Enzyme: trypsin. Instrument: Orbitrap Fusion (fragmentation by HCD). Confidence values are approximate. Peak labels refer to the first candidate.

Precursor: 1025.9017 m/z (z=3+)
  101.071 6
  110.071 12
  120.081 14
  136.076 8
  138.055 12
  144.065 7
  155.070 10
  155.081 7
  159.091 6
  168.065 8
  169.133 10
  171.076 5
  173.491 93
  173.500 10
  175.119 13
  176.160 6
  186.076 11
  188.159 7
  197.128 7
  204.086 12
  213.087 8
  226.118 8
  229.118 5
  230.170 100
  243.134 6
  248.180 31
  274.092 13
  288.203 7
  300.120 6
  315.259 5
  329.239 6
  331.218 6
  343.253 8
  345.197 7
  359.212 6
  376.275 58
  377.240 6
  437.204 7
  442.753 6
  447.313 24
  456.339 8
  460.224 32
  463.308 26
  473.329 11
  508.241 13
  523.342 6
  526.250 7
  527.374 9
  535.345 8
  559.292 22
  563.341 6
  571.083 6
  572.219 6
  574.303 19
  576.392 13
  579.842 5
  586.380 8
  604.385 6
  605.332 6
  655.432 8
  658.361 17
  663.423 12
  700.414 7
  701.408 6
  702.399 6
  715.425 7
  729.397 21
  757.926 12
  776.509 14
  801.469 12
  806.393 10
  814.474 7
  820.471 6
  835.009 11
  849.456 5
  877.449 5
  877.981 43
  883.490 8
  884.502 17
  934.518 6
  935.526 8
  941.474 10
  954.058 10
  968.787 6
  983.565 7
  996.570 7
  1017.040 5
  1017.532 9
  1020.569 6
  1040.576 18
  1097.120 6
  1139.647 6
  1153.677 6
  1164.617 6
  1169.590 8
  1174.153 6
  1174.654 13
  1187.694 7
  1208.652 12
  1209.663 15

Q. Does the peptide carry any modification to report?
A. Yes, as follows: a TMT 6/10/11-plex tag on the N-terminus, a TMT 6/10/11-plex tag on K11, carbamidomethylation on C17 and a TMT 6/10/11-plex tag on K21.

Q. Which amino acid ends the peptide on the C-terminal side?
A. That is lysine (K).

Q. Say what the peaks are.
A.
- y1, 376.28
- y2, 447.31
- y5, 883.49
- y6, 996.57
- y8, 1208.65
- y12++, 954.06
- y16++, 1174.15
- y17++, 1209.66
- b1, 345.20
- b2, 460.22
- b3, 559.29
- b4, 658.36
- b5, 729.40
- b7, 941.47
- b9, 1169.59
- b11++, 820.47
- b12++, 877.98
- b13++, 934.52
- Imm-Y, 136.08
- tag ion, 230.17
- y16++ isotope, 1174.65

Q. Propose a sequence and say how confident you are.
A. (tmt)-DDVVAPDLDLK(tmt)DIPDLC(cam)YLAK(tmt) (high)

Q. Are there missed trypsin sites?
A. Missed after K11; count 1.